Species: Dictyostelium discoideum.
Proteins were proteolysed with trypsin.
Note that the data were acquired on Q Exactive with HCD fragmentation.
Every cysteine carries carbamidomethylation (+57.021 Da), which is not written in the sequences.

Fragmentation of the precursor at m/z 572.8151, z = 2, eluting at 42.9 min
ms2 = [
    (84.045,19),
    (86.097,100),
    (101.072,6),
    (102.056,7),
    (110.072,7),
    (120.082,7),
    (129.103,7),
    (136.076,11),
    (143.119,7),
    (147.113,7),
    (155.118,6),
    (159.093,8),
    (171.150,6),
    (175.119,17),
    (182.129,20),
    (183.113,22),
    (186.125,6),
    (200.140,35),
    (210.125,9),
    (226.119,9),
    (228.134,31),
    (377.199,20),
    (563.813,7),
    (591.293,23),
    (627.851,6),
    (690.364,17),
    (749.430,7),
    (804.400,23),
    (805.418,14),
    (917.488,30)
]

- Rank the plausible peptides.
  QVINVVDAMR, 99%

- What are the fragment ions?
  175.119 [y1] | 377.199 [y3] | 591.293 [y5] | 690.364 [y6] | 804.400 [y7] | 917.488 [y8] | 228.134 [b2] | 210.125 [b2-H2O] | 101.072 [a1] | 200.140 [a2] | 563.813 [precursor-H2O^2+] | 84.045 [imm. Q-NH3] | 86.097 [imm. L/I]